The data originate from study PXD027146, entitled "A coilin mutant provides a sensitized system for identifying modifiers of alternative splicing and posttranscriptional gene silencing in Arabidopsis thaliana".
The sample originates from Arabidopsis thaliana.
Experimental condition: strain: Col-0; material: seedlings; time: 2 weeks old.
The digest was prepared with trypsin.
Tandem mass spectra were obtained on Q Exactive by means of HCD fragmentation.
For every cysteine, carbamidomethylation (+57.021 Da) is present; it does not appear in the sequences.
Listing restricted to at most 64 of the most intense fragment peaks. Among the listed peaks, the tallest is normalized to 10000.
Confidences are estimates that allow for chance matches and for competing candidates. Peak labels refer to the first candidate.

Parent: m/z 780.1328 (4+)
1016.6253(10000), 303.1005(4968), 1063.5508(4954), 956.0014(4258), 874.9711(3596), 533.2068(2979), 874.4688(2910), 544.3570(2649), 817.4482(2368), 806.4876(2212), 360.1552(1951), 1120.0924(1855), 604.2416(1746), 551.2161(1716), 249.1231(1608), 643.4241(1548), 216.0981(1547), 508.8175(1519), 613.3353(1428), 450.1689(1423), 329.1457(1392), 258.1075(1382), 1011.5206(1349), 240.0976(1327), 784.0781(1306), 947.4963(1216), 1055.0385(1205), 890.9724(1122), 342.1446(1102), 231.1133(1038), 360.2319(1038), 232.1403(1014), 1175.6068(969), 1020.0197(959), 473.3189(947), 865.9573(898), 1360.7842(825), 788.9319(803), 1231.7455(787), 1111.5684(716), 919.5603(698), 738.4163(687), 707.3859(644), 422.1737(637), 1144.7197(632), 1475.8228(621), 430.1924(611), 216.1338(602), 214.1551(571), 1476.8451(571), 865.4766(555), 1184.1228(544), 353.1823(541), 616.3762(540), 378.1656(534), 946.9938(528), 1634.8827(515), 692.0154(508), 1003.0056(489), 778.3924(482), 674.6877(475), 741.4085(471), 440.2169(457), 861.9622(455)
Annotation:
232.1403	y2
360.2319	y3
473.3189	y4
544.3570	y5
643.4241	y6
806.4876	y7
1016.6253	y9
508.8175	y9^2+
1144.7197	y10
1231.7455	y11
616.3762	y11^2+
1360.7842	y12
1475.8228	y13
738.4163	y13^2+
788.9319	y14^2+
817.4482	y15^2+
874.4688	y16^2+
956.0014	y17^2+
1020.0197	y18^2+
1063.5508	y19^2+
1120.0924	y20^2+
1184.1228	y21^2+
303.1005	b2
450.1689	b3
551.2161	b4
865.9573	y16-NH3^2+
946.9938	y17-H2O^2+
947.4963	y17-NH3^2+
1011.5206	y18-NH3^2+
1055.0385	y19-NH3^2+
1111.5684	y20-NH3^2+
1175.6068	y21-NH3^2+
533.2068	b4-H2O
604.2416	b5-H2O
422.1737	a3
216.0981	internal SQ
216.1338	internal SK
231.1133	internal FT-H2O
240.0976	internal EQ-H2O
249.1231	internal FT
258.1075	internal EQ
329.1457	internal AEQ
360.1552	internal EFT-H2O
378.1656	internal EFT
430.1924	internal TAEQ
874.9711	y16^2+ iso1
Leading candidate: (+42.01)-MEFTAEQLSQYNGTDESKPIYVAIKGR - almost certain
PTMs: acetylation on the N-terminus | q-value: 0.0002 | From protein: Probable steroid-binding protein 3 (MP3, Q9SK39) | Location: 1-27 | Neutral mass: 3116.502 Da | Residues whose order the peaks leave open: M1-E2, A5-E6, P19-I20, G26-R27